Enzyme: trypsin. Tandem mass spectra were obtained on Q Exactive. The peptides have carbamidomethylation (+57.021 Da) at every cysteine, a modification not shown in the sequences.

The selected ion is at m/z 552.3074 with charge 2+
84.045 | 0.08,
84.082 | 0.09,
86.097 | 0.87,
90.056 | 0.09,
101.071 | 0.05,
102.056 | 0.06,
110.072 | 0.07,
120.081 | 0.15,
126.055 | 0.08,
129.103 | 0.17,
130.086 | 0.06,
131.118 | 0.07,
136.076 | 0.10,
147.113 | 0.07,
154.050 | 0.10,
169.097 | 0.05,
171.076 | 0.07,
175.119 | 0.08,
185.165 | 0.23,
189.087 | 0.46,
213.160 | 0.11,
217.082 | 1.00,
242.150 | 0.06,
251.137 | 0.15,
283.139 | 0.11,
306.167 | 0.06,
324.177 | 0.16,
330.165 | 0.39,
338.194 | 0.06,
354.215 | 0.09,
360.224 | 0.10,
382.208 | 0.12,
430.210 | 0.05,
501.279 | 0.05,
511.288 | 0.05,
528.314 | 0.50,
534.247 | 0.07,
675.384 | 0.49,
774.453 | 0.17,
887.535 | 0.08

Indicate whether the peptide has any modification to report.
No modification to report.

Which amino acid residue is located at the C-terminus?
Residue: lysine (K).

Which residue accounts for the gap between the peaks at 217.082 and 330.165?
Delta = 113.083; match: leucine or isoleucine (L/I) (residue mass 113.084).

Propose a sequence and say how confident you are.
SELVFPANVK
Confidence in the match: 99%

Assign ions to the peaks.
[(84.045, "E-H2O immonium"), (84.082, "K-NH3 immonium"), (86.097, "L/I immonium"), (102.056, "E immonium"), (120.081, "F immonium"), (129.103, "y(1)-H2O"), (130.086, "y(1)-NH3"), (147.113, "y(1)"), (169.097, "PA internal"), (185.165, "LV-CO internal"), (189.087, "a(2)"), (213.160, "LV internal"), (217.082, "b(2)"), (283.139, "PAN internal"), (330.165, "b(3)"), (338.194, "y(6)++"), (360.224, "y(3)"), (382.208, "PANV internal"), (430.210, "FPAN internal"), (511.288, "y(5)-NH3"), (528.314, "y(5)"), (675.384, "y(6)"), (774.453, "y(7)"), (887.535, "y(8)")]

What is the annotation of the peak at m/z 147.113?
The peak at m/z 147.113 comes from y(1), that is, the last residue (K), charge 1+.